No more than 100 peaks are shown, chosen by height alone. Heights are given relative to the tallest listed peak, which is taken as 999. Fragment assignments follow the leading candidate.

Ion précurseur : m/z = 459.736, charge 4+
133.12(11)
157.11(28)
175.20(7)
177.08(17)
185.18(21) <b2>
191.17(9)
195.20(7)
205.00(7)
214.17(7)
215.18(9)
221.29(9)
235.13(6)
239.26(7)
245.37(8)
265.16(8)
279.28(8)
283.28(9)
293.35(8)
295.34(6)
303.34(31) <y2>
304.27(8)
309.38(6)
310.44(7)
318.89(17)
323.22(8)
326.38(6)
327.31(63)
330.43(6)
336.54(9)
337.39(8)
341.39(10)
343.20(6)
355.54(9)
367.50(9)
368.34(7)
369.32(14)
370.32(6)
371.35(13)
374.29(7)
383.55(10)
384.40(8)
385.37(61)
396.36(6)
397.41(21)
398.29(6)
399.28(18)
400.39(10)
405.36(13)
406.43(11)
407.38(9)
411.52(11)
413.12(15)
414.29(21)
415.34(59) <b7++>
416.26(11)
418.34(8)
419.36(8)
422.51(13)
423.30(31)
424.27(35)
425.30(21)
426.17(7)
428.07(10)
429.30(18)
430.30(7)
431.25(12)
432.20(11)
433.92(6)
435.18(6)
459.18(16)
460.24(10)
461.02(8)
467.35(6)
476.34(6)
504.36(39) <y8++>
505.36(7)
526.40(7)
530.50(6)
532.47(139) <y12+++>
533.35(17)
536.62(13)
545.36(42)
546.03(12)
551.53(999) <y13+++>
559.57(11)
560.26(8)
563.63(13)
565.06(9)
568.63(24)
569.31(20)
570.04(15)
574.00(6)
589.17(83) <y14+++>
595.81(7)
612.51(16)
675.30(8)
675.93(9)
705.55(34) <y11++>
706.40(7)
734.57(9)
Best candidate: ALGK(cam)WSELEEAFDKR
ID confidence: 0.60
Alternatives: (cam)-ALGKWSELEEAFDKR (0.20)
Same sequence; the site is what is uncertain.

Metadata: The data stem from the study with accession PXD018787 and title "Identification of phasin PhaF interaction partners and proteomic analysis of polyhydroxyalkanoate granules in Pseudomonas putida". Organism: Pseudomonas putida KT2440. The digest was prepared with trypsin. Spectra from LTQ Orbitrap Velos, fragmentation method CID. The fragment scans are low resolution (about ±0.5 m/z).